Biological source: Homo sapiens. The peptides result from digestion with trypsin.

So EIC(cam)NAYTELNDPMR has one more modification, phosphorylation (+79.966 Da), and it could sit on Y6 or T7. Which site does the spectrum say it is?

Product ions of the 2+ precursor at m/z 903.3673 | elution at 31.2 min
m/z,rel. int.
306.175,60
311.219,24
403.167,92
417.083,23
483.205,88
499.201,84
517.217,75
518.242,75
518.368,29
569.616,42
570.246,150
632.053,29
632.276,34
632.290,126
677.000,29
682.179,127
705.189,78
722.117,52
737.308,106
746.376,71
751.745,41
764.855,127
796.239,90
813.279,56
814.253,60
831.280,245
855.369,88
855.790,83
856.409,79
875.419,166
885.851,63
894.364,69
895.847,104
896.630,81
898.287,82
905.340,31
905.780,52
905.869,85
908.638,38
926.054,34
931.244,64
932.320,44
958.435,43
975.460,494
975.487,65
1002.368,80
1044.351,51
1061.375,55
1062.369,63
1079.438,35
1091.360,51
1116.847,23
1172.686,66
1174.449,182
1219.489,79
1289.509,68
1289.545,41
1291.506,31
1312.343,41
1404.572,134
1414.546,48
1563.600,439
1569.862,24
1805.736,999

EIC(cam)NAY(ph)TELNDPMR, modified at Y6. There is a fit between b6 at 831.280 and y8 at 975.460 and Y6, and none between b6 at 831.280 and y8 at 975.460 and T7.

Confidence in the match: 0.99
Ions assigned: b3 403.167, b4-18 499.201, b4 517.217, y4 518.242, y5 632.276, b6-18 813.279, b6-17 814.253, b6 831.280, y7-18 856.409, precursor-18^2 894.364, b7 932.320, y8-17 958.435, y8 975.460, b8-17 1044.351, b8 1061.375, b8 13C 1062.369, b9 1174.449, y10 1289.509, y12 1563.600, precursor 1805.736